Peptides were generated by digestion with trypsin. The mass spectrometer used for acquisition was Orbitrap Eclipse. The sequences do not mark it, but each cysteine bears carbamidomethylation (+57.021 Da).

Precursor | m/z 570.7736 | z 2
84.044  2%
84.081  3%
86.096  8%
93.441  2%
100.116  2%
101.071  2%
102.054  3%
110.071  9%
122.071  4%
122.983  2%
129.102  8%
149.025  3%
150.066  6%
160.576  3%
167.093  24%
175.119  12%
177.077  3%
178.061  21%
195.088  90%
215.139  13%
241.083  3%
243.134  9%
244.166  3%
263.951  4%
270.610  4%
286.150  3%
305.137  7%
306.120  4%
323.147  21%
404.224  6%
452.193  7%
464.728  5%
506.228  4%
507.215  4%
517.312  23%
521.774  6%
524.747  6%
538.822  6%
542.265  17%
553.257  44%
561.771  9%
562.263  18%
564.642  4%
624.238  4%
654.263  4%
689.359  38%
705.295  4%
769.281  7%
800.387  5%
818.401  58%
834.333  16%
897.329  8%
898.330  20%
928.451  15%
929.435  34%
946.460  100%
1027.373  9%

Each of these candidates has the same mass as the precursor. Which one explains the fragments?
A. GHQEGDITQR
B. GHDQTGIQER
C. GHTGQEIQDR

A fits best.

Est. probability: 0.99
Ion assignments: 84.044 is imm. E-H2O, 86.096 is imm. L/I, 101.071 is imm. Q, 102.054 is imm. E, 110.071 is imm. H, 167.093 is a2, 175.119 is y1, 177.077 is b2-H2O, 195.088 is b2, 215.139 is int. IT, 286.150 is y2-NH3, 305.137 is b3-H2O, 306.120 is b3-NH3, 323.147 is b3, 404.224 is y3, 452.193 is b4, 464.728 is y8-H2O^2, 517.312 is y4, 542.265 is y9^2, 561.771 is prec-H2O^2, 562.263 is prec-NH3^2, 624.238 is b6, 689.359 is y6, 800.387 is y7-H2O, 818.401 is y7, 928.451 is y8-H2O, 929.435 is y8-NH3, 946.460 is y8